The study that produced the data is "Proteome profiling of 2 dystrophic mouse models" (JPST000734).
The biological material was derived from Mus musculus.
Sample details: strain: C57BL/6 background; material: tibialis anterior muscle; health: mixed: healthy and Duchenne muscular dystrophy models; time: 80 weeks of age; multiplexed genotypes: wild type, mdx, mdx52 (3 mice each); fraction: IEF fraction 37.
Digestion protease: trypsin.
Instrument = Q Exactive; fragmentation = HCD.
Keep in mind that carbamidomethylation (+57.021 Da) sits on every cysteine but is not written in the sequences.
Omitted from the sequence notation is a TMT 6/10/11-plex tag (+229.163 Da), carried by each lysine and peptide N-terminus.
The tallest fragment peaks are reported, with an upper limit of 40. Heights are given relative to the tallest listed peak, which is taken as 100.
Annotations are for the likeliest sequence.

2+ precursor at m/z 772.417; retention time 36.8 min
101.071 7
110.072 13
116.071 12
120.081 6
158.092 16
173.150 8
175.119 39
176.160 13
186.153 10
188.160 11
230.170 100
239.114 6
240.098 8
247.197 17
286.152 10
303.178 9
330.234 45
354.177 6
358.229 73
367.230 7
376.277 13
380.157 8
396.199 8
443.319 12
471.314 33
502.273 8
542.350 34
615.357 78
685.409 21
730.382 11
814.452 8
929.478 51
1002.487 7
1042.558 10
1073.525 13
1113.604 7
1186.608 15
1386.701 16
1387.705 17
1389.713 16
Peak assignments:
230.170 tag ion
615.357 y5
358.229 b1
929.478 b6
330.234 a1
175.119 y1
542.350 b3
471.314 b2
685.409 b4
158.092 y1-NH3
1186.608 y10
1073.525 y9
443.319 a2
730.382 y6
1042.558 b7
286.152 y2-NH3
303.178 y2
502.273 y4
814.452 b5
101.071 Q immonium
1002.487 y8
1113.604 b8
ID: QLAE(+14.02)EDLAQQR (0.85)
Calculated mass: 1542.8205 Da | Matched intensity: 76% | Bonds covered: 10 of 10 | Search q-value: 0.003 | Protein's organism: Mus musculus | Measured neutral mass: 1542.819 Da | Residues whose order the peaks leave open: none